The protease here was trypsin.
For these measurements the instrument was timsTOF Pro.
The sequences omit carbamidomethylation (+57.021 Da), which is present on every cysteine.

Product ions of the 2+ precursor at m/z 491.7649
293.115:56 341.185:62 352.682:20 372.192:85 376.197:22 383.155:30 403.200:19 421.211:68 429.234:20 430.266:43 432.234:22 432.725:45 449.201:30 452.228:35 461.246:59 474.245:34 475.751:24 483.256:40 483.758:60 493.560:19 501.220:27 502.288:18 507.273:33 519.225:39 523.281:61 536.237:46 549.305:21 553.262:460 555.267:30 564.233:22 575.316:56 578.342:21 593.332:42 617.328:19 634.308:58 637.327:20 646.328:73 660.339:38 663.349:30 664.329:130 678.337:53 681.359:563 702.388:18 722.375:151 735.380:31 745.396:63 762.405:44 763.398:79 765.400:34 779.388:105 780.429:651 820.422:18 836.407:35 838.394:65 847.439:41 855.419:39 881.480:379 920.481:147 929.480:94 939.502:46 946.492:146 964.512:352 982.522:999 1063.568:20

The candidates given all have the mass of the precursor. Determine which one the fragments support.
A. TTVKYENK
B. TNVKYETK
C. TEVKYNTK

Candidate A: TTVKYENK.

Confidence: 0.99
Ions assigned: 293.115: internal-YE | 341.185: y5++ | 352.682: b6-H2O++ | 372.192: y3-H2O | 403.200: internal-KYE-H2O | 421.211: internal-KYE | 430.266: b4 | 432.234: y7-H2O++ | 432.725: y7-NH3++ | 483.256: precursor-NH3++ | 536.237: y4-NH3 | 553.262: y4 | 575.316: b5-H2O | 593.332: b5 | 663.349: y5-H2O | 664.329: y5-NH3 | 681.359: y5 | 722.375: b6 | 762.405: y6-H2O | 763.398: y6-NH3 | 780.429: y6 | 836.407: b7 | 881.480: y7 | 982.522: precursor